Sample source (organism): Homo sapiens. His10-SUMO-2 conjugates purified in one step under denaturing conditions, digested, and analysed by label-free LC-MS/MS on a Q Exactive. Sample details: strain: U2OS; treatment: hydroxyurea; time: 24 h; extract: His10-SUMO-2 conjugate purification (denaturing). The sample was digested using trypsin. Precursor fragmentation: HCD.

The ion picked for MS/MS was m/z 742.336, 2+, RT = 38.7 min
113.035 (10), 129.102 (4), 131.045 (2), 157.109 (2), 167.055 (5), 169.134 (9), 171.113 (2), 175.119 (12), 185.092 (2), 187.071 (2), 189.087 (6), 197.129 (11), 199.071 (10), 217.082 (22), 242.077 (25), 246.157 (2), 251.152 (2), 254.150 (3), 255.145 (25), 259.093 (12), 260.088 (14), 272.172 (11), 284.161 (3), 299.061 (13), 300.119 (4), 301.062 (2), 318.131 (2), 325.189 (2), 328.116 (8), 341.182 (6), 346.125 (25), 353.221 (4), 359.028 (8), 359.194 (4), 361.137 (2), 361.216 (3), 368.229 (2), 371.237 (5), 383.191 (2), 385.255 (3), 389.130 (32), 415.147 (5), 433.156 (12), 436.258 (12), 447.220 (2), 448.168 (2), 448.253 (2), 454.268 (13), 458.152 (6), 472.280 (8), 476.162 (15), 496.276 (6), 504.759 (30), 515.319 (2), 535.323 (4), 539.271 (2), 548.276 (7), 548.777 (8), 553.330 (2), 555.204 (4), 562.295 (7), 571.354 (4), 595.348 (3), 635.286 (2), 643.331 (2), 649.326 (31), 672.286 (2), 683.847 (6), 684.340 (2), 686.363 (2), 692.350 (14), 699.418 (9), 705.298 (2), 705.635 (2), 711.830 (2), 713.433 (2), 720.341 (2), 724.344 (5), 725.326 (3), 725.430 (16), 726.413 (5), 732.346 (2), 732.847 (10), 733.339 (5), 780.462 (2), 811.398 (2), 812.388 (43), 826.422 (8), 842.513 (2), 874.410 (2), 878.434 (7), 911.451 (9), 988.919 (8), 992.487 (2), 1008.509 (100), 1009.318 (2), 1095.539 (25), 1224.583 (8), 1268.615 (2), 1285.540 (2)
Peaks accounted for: 1008.509: y9, 812.388: y7, 389.130: b3, 649.326: y6, 504.759: y9^2, 346.125: EES internal, 1095.539: y10, 242.077: b2-H2O, 217.082: ES internal, 476.162: b4, 260.088: b2, 259.093: EE internal, 175.119: y1, 197.129: PV internal, 199.071: ES-H2O internal, 169.134: PV-CO internal, 911.451: y8, 548.777: y10^2 M+1, 328.116: EES-H2O internal, 1224.583: y11, 562.295: y5, 548.276: y10^2, 189.087: ES-CO internal, 458.152: b4-H2O, 733.339: prec-H2O^2, 555.204: b5-H2O, 361.216: y3, 284.161: SPV internal, 539.271: y10-H2O^2, 448.253: y4, 447.220: SPVY internal, 672.286: b6, 448.168: a4, 361.137: a3, 131.045: b1, 157.109: y1-H2O, 185.092: SP internal
Potential peptides: {"[Carbamyl]-SEESPVYSNSSVR": 0.99}
Modifications: carbamylation on the N-terminus
Elemental formula: C60H94N18O26
Monoisotopic mass: 1482.6587 Da
Matched intensity: 61%
Backbone bonds with an ion: 11 of 12
Source protein: Centromere protein C (CENPC, Q03188)
Residues: 535-547
Measured neutral mass: 1482.657 Da